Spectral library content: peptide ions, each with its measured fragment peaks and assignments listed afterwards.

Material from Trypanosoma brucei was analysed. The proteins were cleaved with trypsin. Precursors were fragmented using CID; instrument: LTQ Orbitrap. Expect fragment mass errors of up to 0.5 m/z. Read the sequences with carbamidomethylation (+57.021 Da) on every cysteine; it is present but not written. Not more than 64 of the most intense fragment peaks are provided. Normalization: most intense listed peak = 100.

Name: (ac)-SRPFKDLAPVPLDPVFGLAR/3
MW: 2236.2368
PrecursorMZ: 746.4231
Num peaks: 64
286.23 12 b2
326.22 11
465.72 7
479.94 6
485.63 17
497.44 6
506.43 10
512.46 6
518.70 7
519.46 6
529.34 8
530.44 12 b4
543.07 100 y10++
543.96 10
545.08 7
563.24 25 y5
564.07 7 y5 isotope
568.42 16 b10-H2O++
577.27 47 b10++
577.94 27
581.29 6
612.76 5
632.26 9
633.05 6
641.09 19 y12++
642.18 6
658.61 10
662.76 6
680.61 10
682.67 5
685.84 9
689.98 6
716.16 10
724.11 9 y14-H2O++
725.70 15
728.49 6
729.55 20
730.50 6
731.16 6
733.17 7 y14++
735.67 7
759.56 17 y7
760.58 12
773.47 7 b6
774.60 10
854.65 12 y16++
869.64 5
874.46 29 y8
875.46 16 y8 isotope
911.65 6 b16++
928.49 6
939.81 6
951.21 8
957.52 64 b8
958.53 25 b8 isotope
977.19 5
988.19 7
1084.58 98 y10
1085.53 56 y10 isotope
1153.64 40 b10
1154.55 22 b10 isotope
1194.65 6
1280.80 14 y12
1480.96 10
Confidence: 98%

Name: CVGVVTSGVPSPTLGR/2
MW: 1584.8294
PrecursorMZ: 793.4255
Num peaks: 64
329.24 3
388.17 4 a4
515.24 4 b5
517.21 3
543.21 5 y5
630.59 3
667.60 2
678.96 6
681.34 3
686.24 6
686.86 2
700.90 3
705.55 3
722.06 5
727.42 100 y7
728.67 11
730.11 4
741.70 6
742.51 5
743.74 3
745.90 3
747.17 3
748.62 7
749.50 4
750.82 3
752.06 3
757.86 5
760.35 5 b8
762.05 10
763.24 7
766.11 4
769.13 4
770.87 21
771.73 9
775.26 26
776.21 6
779.02 3
823.24 8
826.46 3 y8
832.66 3
841.43 22 b9-H2O
842.46 5 b9-H2O isotope
846.59 3
859.29 33 b9
860.40 9 b9 isotope
864.99 4
883.45 12 y9
902.53 3
952.53 3 y10-H2O
956.19 2
962.40 4
967.27 3
970.71 7
997.82 2
1046.83 2
1051.39 3
1071.61 25 y11
1072.58 4 y11 isotope
1170.61 14 y12
1253.64 3
1326.79 2
1393.39 3
1410.99 3
1546.72 3
Confidence: 99%

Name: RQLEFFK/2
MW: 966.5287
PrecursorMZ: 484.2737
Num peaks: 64
147.16 6 y1
240.00 6
276.18 8 y2-H2O
284.67 4
294.18 21 y2
325.23 5
348.05 5
355.86 4
369.97 12
370.79 12
384.82 5
387.79 6
389.31 5
391.08 4
398.39 7 b3
407.38 4
416.31 4
422.48 5
426.13 5
427.00 6
427.67 5
441.33 42 y3
442.40 14 y3 isotope
447.94 4
450.62 6
454.04 4
455.28 7
457.29 3
457.98 5
460.66 4
463.06 7
463.96 16
465.91 23
467.00 22
468.12 6
469.78 4
472.43 14
475.14 10 prec-H2O++
476.01 21
510.20 5 b4-NH3
527.32 81 b4
528.12 13 b4 isotope
538.29 5
578.77 5
580.96 4
590.84 5
611.68 8
612.46 4
626.62 6
653.00 4
656.42 7 b5-H2O
674.34 59 b5
675.42 29 b5 isotope
683.58 4
728.43 4
793.51 14 y6-H2O or a6
794.34 6
802.62 4
804.58 4
811.49 6 y6
821.41 100 b6
822.58 51 b6 isotope
839.55 15
840.51 5
Confidence: 99%

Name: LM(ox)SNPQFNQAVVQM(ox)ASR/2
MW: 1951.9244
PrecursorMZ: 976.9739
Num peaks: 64
444.15 7 b4-H2O
480.29 11 y4
526.22 6
544.39 5
591.33 5 y5-NH3
608.37 32 y5
628.35 5
643.18 13
643.88 7
670.13 10 b6-NH3
707.36 48 y6
708.50 10 y6 isotope
742.68 5
746.53 18 y13++
747.54 11
803.81 12 y14++
806.54 17 y7
807.71 5 y7 isotope
813.41 5
814.93 6
834.70 15
846.96 6 y15++
862.97 7
877.15 19
878.39 20
881.60 9
912.51 6
914.82 9
916.59 7
919.04 8
924.35 8
936.55 19
943.27 7
945.14 100
950.80 11
952.84 6
959.51 21
960.66 7
962.10 5
1055.58 7
1119.63 14 y10
1120.76 7 y10 isotope
1130.16 8
1133.18 7
1147.45 8 b10
1148.53 5 b10 isotope
1212.50 6
1229.50 8 b11-NH3
1232.80 5
1246.58 12 b11
1247.73 8 b11 isotope
1266.36 21 y11
1267.58 10
1310.52 6
1328.28 5
1345.58 15 b12
1427.60 10
1473.63 16 b13
1491.66 49 y13
1492.74 27 y13 isotope
1556.24 7
1605.81 10 y14
1620.75 5 b14
1761.86 6 b16-NH3
Confidence: 99%

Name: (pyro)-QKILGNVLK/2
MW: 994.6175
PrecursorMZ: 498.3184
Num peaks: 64
147.22 6 y1
175.23 5
222.08 33 b2-H2O
240.17 23 b2
260.15 13 y2
319.29 5
321.48 4
335.28 17 b3-H2O
336.12 10
347.28 6
349.21 24
349.82 5
352.04 5
353.18 50 b3
354.36 5 b3 isotope
356.32 5
359.34 11 y3
367.26 5
376.00 4
383.49 17
384.23 15
399.52 5
403.68 7
410.31 5
426.59 7
438.36 27
440.48 6
452.17 23
454.42 7
456.93 5
462.49 5
464.77 5
466.26 100 b4
467.51 23
473.36 7 y4
478.23 9
479.93 36
481.00 18
483.56 16
489.19 19 prec-H2O++
489.96 12
530.39 95 y5
531.46 44 y5 isotope
558.40 6
637.44 4 b6
643.42 91 y6
644.33 25 y6 isotope
648.30 18
655.02 5
668.98 7
672.75 7
696.40 6
713.75 6
736.24 15
756.52 84 y7
757.62 23 y7 isotope
759.64 5
766.68 4
804.33 8
832.31 27
833.64 6
849.40 12 b8
850.65 11
888.41 6
Confidence: 99%